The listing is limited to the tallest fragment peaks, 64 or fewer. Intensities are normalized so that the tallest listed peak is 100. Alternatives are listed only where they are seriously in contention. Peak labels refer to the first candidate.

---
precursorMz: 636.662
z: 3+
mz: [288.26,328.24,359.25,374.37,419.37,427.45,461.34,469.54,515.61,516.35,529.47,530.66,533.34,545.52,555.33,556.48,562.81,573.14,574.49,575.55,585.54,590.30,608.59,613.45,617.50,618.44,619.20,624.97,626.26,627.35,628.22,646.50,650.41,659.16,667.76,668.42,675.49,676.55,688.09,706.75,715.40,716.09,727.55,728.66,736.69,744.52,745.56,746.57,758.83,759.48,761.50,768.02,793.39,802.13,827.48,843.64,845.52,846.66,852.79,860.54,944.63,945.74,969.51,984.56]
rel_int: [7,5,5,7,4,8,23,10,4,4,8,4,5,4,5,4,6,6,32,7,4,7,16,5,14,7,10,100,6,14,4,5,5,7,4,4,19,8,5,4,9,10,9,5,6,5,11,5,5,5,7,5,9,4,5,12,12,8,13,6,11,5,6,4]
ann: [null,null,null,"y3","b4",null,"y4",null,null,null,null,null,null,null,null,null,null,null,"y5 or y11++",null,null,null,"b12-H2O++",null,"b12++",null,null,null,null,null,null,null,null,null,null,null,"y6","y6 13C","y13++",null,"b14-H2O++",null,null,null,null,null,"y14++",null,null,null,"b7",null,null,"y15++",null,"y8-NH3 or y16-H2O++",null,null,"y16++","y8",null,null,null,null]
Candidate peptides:
  GFTLDNLSAENATLSNLK (99%)
Mods: none
Monoisotopic mass: 1906.9636 Da
Bonds covered: 9 of 17
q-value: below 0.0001
Observed mass: 1906.964 Da
Residues the ladder does not order: G1-F2, N6-L7, S8-E10, N11-A12, T13-L14, N16-K18

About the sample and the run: The study covers Bathymodiolus thermophilus and Bathymodiolus azoricus. Sample details: material: gill tissue. Peptides were generated by digestion with trypsin. The fragment scans are low resolution (about ±0.5 m/z).